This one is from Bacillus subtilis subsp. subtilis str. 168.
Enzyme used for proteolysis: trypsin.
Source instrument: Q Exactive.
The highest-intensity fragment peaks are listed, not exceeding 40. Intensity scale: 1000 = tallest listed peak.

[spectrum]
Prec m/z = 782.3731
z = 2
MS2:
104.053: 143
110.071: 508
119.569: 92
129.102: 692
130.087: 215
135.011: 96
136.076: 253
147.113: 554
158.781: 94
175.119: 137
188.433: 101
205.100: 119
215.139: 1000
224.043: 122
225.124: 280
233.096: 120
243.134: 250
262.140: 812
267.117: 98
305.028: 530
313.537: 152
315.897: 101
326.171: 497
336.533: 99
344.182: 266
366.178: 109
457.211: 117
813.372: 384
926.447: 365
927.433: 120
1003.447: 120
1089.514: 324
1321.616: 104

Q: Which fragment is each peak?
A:
m/z 147.113: y1 +K
m/z 262.140: y2 +D
m/z 813.372: y7
m/z 926.447: y8 +L
m/z 1089.514: y9 +Y
m/z 1321.616: y11 +TM
m/z 243.134: b2 +EL
m/z 344.182: b3 +T
m/z 1003.447: b8
m/z 129.102: y1-H2O
m/z 130.087: y1-NH3
m/z 225.124: b2-H2O
m/z 326.171: b3-H2O
m/z 457.211: b4-H2O
m/z 215.139: a2
m/z 205.100: int TM-CO
m/z 233.096: int TM
m/z 366.178: int LHD
m/z 104.053: imm M
m/z 110.071: imm H
m/z 136.076: imm Y

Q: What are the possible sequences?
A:
#1 ELTMYLHDLADDK (confidence 99%)

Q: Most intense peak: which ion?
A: m/z 215.139, ion a2, the first 2 residues (EL), charge 1+, minus CO.

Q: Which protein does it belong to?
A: Uncharacterized protein YwcH (ywcH, P39606), residues 137 to 149.

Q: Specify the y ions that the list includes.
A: y1, y2, y7, y8, y9 and y11.